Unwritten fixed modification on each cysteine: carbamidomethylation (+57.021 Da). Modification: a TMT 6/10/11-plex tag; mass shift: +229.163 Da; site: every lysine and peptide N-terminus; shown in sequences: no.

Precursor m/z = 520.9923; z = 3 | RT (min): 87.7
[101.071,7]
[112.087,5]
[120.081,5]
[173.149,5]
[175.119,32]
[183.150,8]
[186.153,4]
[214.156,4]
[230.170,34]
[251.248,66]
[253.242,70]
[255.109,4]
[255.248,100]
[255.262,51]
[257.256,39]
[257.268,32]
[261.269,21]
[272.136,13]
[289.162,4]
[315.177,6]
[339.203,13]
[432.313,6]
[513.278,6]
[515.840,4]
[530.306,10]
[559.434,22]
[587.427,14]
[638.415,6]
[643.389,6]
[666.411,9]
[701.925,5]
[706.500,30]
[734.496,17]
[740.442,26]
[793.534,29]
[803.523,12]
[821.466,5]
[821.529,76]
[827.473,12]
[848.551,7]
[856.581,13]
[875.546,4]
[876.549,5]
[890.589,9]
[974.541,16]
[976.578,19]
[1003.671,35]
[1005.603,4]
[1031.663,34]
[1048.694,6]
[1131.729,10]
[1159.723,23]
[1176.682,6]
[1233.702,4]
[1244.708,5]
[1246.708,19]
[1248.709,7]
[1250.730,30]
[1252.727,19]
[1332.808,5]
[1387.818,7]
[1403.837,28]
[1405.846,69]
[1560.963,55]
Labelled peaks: 175.12 is y1 +R, 289.16 is y2 +N, 530.31 is y4 +QI, 643.39 is y5 +I, 740.44 is y6 +P, 827.47 is y7 +S, 974.54 is y8 +F, 587.43 is b1 +K, 734.50 is b2 +F, 821.53 is b3 +S, 1031.66 is b5 +PI, 1159.72 is b6 +Q, 272.14 is y2-NH3, 513.28 is y4-NH3, 803.52 is b3-H2O, 559.43 is a1, 706.50 is a2, 793.53 is a3, 1003.67 is a5, 1131.73 is a6, 1560.96 is precursor, 339.20 is int(PIQ), 101.07 is immonium Q, 112.09 is immonium R-NH3, 120.08 is immonium F, 230.17 is whole tag
Candidate: KFSPIQINR (secure)
Mods: only the fixed ones; Mass error: -0.2 ppm; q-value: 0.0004; Measured neutral mass: 1559.955 Da

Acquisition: The sample comes from Cyprinodon variegatus. Sample conditions: run type: fraction series; material: liver; sex: male; TMT mix: 5 ethinyl estradiol 100 ng/L pools and 5 solvent control (DMSO) pools; time: 7 days exposure. The proteins underwent trypsin digestion. Instrument: LTQ Orbitrap Elite.